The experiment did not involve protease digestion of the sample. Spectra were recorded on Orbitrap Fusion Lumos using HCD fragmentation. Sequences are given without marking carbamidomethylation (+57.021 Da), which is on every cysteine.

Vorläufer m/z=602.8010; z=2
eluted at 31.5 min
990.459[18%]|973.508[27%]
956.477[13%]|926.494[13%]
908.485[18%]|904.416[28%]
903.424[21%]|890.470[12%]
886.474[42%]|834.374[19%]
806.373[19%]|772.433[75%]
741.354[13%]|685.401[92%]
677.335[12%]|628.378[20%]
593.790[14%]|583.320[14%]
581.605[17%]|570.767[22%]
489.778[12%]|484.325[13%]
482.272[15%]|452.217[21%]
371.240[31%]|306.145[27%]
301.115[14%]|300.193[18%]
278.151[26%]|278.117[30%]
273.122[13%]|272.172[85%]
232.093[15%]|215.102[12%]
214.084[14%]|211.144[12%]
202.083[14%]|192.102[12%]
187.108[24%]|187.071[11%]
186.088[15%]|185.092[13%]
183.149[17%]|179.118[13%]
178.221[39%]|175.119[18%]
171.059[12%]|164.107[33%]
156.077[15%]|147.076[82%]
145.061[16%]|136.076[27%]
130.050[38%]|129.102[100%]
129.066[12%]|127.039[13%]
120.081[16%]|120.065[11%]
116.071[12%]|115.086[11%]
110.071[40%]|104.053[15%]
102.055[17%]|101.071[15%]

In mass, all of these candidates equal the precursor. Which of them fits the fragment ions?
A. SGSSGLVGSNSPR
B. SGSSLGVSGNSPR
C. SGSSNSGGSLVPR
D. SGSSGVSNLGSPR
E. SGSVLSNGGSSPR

C. The matched b and y ions number 6 for A, 6 for B, 11 for C, 6 for D and 5 for E.

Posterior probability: 0.99
Labelled peaks: 685.401 = y7+; 272.172 = y2+; 772.433 = y8+; 886.474 = y9+; 371.240 = y3+; 973.508 = y10+; 628.378 = y6+; 175.119 = y1+; 300.193 = int(SLV); 145.061 = b2+; 232.093 = b3+; 214.084 = b3-H2O+; 301.115 = b4-H2O+; 593.790 = precursor-H2O++; 202.083 = int(SGG); 956.477 = y10-NH3+; 484.325 = y4+